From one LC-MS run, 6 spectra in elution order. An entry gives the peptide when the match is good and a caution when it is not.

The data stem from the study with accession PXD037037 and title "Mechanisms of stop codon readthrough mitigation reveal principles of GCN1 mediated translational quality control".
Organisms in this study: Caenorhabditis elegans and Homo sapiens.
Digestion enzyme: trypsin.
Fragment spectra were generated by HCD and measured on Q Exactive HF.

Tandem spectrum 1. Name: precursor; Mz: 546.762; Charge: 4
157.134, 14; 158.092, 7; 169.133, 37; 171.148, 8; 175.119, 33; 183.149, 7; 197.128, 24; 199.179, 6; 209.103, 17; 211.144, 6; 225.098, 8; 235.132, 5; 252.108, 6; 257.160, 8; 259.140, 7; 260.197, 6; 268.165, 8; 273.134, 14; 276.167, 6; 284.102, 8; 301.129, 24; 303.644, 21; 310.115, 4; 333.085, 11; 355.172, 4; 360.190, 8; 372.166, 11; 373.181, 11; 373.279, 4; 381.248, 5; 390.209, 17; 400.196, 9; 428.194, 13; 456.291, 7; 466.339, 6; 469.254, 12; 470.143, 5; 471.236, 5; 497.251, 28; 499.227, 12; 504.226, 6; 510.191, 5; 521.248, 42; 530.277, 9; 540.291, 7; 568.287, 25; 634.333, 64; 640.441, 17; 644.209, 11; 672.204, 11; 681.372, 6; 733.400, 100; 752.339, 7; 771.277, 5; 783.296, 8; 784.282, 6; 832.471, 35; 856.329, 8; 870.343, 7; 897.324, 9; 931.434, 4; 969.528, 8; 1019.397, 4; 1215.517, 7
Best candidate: PVYHALSDC(+57.02)GDHVVIMNTR
P(correct): 0.99
Calculated mass: 2183.0252 Da | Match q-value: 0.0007
Explained peaks: 175.119 y1, 276.167 y2, 390.209 y3, 521.248 y4, 634.333 y5, 733.400 y6, 832.471 y7, 969.528 y8, 752.339 y13++, 197.128 b2, 360.190 b3, 497.251 b4, 568.287 b5, 681.372 b6, 1215.517 b11, 158.092 y1-NH3, 259.140 y2-NH3, 373.181 y3-NH3, 504.226 y4-NH3, 169.133 a2, 469.254 a4, 540.291 a5, 209.103 int(HA), 273.134 int(YH-CO), 301.129 int(YH), 310.115 int(GDH), 333.085 int(DC(+57.02)G), 372.166 int(YHA), 400.196 int(VYH), 470.143 int(C(+57.02)GDH), 471.236 int(VYHA)

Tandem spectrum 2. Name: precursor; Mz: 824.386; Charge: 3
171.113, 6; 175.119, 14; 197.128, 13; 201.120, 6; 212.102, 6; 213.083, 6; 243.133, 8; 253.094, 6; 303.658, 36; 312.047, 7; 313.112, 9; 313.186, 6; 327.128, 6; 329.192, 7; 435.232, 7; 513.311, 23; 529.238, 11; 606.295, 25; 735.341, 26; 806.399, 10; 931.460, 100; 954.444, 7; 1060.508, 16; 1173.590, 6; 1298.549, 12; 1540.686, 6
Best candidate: LYHDPNVN(+0.98)GGTELEPVEGNPYR
P(correct): 0.75
Alternatives: LYHDPN(+0.98)VNGGTELEPVEGNPYR (0.10)
Localization is not certain.
Explained peaks, taking the likeliest candidate: 175.119 y1, 435.232 y3, 606.295 y5, 303.658 y5++, 735.341 y6, 931.460 y8, 1060.508 y9, 1173.590 y10, 529.238 b4, 954.444 b8, 1298.549 b12, 1540.686 b14, 197.128 int(PV), 212.102 int(PN), 243.133 int(EL), 253.094 int(HD), 327.128 int(DPN)

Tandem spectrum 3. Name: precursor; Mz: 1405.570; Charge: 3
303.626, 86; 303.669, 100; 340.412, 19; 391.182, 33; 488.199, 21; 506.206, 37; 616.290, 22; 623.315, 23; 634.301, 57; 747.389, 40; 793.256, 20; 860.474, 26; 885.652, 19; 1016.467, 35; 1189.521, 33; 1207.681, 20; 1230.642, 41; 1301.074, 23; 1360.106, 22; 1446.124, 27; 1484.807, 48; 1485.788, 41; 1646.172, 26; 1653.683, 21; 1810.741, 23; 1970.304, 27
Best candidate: M(+15.99)ESEGGADDSAEEGDLLDDDDN(+0.98)EDRGDDQLELIKDDEK
P(correct): 0.45
Alternatives: M(+15.99)ESEGGADDSAEEGDLLDDDDNEDRGDDQ(+0.98)LELIKDDEK (0.20)
Localization is not certain.
Explained peaks, taking the likeliest candidate: 391.182 y3, 506.206 y4, 634.301 y5, 747.389 y6, 860.474 y7, 1230.642 y10, 1189.521 y20++, 1360.106 y23++, 1446.124 y25++, 793.256 b8, 1970.304 b36++, 488.199 y4-H2O, 616.290 y5-H2O

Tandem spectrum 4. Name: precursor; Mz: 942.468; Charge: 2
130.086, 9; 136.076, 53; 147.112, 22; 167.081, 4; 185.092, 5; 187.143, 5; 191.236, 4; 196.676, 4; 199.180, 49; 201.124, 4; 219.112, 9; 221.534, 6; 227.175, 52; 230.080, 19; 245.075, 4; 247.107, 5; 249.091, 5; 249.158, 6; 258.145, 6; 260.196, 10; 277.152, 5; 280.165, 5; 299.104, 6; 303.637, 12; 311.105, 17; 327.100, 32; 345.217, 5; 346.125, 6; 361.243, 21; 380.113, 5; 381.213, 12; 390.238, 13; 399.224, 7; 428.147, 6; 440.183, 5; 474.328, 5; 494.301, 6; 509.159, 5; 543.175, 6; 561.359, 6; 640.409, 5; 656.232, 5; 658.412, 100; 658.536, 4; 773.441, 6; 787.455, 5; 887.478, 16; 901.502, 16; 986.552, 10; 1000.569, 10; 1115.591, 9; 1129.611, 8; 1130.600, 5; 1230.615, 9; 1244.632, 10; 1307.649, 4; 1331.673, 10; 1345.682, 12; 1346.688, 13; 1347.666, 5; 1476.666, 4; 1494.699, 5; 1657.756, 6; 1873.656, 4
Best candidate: not identified

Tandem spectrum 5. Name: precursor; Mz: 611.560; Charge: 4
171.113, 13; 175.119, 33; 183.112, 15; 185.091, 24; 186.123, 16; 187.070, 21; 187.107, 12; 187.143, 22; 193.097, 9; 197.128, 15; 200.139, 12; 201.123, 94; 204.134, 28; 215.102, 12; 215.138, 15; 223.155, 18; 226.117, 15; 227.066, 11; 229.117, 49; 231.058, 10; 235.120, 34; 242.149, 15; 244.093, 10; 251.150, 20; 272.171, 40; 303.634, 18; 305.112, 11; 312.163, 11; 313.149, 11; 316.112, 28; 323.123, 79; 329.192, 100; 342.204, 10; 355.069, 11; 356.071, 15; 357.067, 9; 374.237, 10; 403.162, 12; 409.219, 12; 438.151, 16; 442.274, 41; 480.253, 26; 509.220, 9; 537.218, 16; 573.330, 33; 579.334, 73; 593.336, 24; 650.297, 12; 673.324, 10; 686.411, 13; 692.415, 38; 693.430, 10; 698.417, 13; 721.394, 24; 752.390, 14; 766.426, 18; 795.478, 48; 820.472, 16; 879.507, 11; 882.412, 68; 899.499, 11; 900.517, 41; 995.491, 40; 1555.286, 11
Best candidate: SPQDDASSPHLQVM(+15.99)LQIHLPGR isolated at M+1
P(correct): 0.90
Calculated mass: 2441.2121 Da | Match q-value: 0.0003
Explained peaks: 175.119 y1, 329.192 y3, 442.274 y4, 579.334 y5, 692.415 y6, 820.472 y7, 185.091 b2, 313.149 b3, 312.163 y3-NH3

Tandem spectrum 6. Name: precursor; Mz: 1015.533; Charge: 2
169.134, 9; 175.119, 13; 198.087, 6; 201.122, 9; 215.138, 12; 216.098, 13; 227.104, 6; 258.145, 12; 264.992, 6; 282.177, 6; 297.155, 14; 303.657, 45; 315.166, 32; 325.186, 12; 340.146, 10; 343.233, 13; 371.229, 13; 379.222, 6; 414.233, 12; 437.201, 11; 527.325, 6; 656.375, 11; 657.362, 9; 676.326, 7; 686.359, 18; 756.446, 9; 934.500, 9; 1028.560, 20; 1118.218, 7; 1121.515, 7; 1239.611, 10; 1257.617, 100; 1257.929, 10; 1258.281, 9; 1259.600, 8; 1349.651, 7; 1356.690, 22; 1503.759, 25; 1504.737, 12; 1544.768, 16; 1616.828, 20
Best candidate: NTVVLFVPQQEAW(+15.99)VVER
P(correct): 0.35
Explained peaks: 175.119 y1, 1257.617 y10, 1356.690 y11, 1503.759 y12, 1616.828 y13, 216.098 b2, 315.166 b3, 414.233 b4, 527.325 b5, 686.359 y5-H2O, 1239.611 y10-H2O, 198.087 b2-H2O, 297.155 b3-H2O, 656.375 b6-H2O, 657.362 b6-NH3, 201.122 int(TV), 325.186 int(VPQ)